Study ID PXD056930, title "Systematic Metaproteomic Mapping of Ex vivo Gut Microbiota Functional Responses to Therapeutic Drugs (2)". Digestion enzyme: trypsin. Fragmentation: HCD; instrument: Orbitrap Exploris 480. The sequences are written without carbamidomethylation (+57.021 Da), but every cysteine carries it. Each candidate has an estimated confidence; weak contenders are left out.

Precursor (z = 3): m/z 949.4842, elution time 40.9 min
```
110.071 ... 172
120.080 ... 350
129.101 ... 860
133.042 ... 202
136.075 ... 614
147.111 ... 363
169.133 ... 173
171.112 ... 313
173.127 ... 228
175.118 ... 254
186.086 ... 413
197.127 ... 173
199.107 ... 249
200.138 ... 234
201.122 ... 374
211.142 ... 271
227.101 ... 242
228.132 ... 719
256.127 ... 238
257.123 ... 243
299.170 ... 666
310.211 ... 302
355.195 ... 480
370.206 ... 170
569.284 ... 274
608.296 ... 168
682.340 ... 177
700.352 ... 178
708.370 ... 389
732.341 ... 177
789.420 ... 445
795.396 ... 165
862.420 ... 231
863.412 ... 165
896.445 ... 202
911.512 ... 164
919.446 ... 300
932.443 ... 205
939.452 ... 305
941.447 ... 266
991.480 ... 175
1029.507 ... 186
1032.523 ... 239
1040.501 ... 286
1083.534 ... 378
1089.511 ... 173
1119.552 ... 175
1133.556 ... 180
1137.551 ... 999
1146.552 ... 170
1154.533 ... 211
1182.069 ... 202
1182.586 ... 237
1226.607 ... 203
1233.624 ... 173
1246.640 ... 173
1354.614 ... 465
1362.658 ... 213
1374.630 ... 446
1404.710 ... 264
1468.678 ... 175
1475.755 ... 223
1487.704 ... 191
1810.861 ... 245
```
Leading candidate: INAANPTPEKPFVLGCPTGSSPLGMYK (prob. 0.99)
Mods: only the fixed ones | Theoretical neutral mass: 2845.4143 Da | Precursor mass error: +5.8 ppm | Share of listed intensity explained: 50% | Cleavages seen: 14 of 26 | Measured neutral mass: 2845.431 Da
Fragment ions:
```
110.071 ... 172 unassigned
120.080 ... 350 F immonium
129.101 ... 860 y1-H2O
133.042 ... 202 C(cam) immonium
136.075 ... 614 Y immonium
147.111 ... 363 y1
169.133 ... 173 unassigned
171.112 ... 313 unassigned
173.127 ... 228 unassigned
175.118 ... 254 unassigned
186.086 ... 413 unassigned
197.127 ... 173 unassigned
199.107 ... 249 unassigned
200.138 ... 234 a2
201.122 ... 374 unassigned
211.142 ... 271 unassigned
227.101 ... 242 unassigned
228.132 ... 719 b2
256.127 ... 238 PTG internal
257.123 ... 243 NAA internal
299.170 ... 666 b3
310.211 ... 302 unassigned
355.195 ... 480 PEK internal
370.206 ... 170 b4
569.284 ... 274 y11++
608.296 ... 168 unassigned
682.340 ... 177 b7
700.352 ... 178 unassigned
708.370 ... 389 y6
732.341 ... 177 unassigned
789.420 ... 445 unassigned
795.396 ... 165 y7
862.420 ... 231 unassigned
863.412 ... 165 unassigned
896.445 ... 202 unassigned
911.512 ... 164 unassigned
919.446 ... 300 unassigned
932.443 ... 205 unassigned
939.452 ... 305 y9
941.447 ... 266 unassigned
991.480 ... 175 unassigned
1029.507 ... 186 unassigned
1032.523 ... 239 unassigned
1040.501 ... 286 y10
1083.534 ... 378 unassigned
1089.511 ... 173 unassigned
1119.552 ... 175 y11-H2O
1133.556 ... 180 y21++
1137.551 ... 999 y11
1146.552 ... 170 unassigned
1154.533 ... 211 unassigned
1182.069 ... 202 y22++
1182.586 ... 237 unassigned
1226.607 ... 203 unassigned
1233.624 ... 173 unassigned
1246.640 ... 173 unassigned
1354.614 ... 465 y13
1362.658 ... 213 unassigned
1374.630 ... 446 unassigned
1404.710 ... 264 unassigned
1468.678 ... 175 unassigned
1475.755 ... 223 b14-NH3
1487.704 ... 191 unassigned
1810.861 ... 245 y17
```